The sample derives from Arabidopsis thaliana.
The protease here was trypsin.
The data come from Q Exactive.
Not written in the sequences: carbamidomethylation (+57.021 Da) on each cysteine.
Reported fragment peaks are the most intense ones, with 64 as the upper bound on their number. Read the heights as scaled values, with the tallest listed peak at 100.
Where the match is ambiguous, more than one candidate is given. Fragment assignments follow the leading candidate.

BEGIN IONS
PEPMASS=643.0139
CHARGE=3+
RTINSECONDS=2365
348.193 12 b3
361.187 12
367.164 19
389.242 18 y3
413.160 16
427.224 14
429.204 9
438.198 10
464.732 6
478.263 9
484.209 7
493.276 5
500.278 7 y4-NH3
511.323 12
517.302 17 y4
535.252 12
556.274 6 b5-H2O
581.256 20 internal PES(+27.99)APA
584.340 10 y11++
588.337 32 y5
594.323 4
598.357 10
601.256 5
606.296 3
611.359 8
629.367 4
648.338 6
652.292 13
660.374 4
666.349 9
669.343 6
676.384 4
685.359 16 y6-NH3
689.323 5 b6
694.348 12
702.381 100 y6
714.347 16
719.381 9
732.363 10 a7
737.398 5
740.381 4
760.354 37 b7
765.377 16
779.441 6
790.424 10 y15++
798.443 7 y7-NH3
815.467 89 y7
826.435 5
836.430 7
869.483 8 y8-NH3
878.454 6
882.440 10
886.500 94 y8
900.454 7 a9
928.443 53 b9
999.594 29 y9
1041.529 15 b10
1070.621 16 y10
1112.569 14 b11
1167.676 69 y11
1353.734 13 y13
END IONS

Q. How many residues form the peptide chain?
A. Peptide length = 18 residues.

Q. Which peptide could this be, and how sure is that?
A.
#1 LYAPES(+27.99)APALALNAQIEK (90%)

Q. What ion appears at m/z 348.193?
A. m/z 348.193 represents b3, namely the first 3 residues (LYA), charge 1+.